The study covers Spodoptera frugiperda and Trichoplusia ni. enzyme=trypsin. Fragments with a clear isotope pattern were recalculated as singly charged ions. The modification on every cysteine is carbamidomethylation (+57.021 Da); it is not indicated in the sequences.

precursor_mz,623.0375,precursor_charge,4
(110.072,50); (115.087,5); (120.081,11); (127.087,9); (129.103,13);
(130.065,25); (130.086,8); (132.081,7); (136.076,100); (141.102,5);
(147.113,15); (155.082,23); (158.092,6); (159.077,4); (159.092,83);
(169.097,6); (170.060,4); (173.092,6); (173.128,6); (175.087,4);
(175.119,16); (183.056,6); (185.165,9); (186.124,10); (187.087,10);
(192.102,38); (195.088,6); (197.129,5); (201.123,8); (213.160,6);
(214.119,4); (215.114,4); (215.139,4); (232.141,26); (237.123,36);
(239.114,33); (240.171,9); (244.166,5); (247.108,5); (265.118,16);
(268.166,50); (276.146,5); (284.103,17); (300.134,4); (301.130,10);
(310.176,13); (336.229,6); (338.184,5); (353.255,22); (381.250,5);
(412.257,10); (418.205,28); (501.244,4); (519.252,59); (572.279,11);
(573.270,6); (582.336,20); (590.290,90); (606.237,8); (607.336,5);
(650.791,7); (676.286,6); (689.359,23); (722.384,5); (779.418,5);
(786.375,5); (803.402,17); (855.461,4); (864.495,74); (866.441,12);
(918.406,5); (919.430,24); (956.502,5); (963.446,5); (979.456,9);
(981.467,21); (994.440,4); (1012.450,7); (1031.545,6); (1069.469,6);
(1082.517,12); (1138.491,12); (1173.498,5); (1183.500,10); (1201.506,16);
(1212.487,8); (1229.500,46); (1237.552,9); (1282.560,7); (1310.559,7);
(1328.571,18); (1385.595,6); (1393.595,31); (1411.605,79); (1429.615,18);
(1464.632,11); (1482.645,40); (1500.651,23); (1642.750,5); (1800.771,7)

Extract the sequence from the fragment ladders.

Precursor at m/z 623.0375 and 4+, hence neutral mass 2488.121 Da.

Beginning at water plus a proton (19.018), read the y ions from the C-terminus:
y1 175.119: +156.101 = R
y2 232.141: +57.022 = G
y 418.205: +186.064 = a gap that could be W, or A + D, or E + G
y 519.252: +101.047 = T
y 590.290: +71.038 = A
y 689.359: +99.069 = V
y 803.402: +114.043 = N
Last y ion to whole peptide (MH+): 1685.73 = a gap that this step does not resolve

Here is the b series, read from the N-terminus and starting from a proton (1.007):
b2 239.114: +238.107 = a gap that could be H + T
b3 338.184: +99.070 = V
b4 501.244: +163.060 = Y
b 1012.450: +511.206 = a gap that this step does not resolve
b 1069.469: +57.019 = G
b 1229.500: +160.031 = C(+57.02)
b 1328.571: +99.071 = V
b 1429.615: +101.044 = T
b 1500.651: +71.036 = A
b 1800.771: +300.120 = a gap that could be H + Y, or N + W

Given the precursor mass, the b ion at 1500.651 and the y ion at 803.402 break bonds that are 186.08 apart: W

What the steps support is {238.107}VY{511.206}GCVTAWNVAT{186.064}GR; they leave the rest open.

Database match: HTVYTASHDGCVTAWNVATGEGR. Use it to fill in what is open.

238.107: HT, 238.107 by calculation
511.206: TASHD, 511.203 by calculation
186.064: GE, 186.064 by calculation
The peptide's calculated mass is 2488.119 Da.

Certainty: 0.99
Interpreted peaks:
imm(H) 110.072
imm(Y) 136.076
internal TA-H2O 155.082
y1-NH3 158.092
internal AS 159.077
imm(W) 159.092
internal TA 173.092
internal TV-CO 173.128
y1 175.119
internal NV-CO 186.124
internal TV 201.123
internal NV 214.119
y2-NH3 215.114
y2 232.141
internal YT-CO 237.123
b2 239.114
internal YT-H2O 247.108
internal YT 265.118
internal WN 301.130
b3 338.184
y4 418.205
b4 501.244
y5 519.252
y6-H2O 572.279
y6 590.290
y7 689.359
y8-NH3 786.375
y8 803.402
b9-H2O 994.440
b9 1012.450
b10 1069.469
a11 1201.506
b11 1229.500
b12-H2O 1310.559
b12 1328.571
b13-H2O 1411.605
b13 1429.615
b14-H2O 1482.645
b14 1500.651
b16 1800.771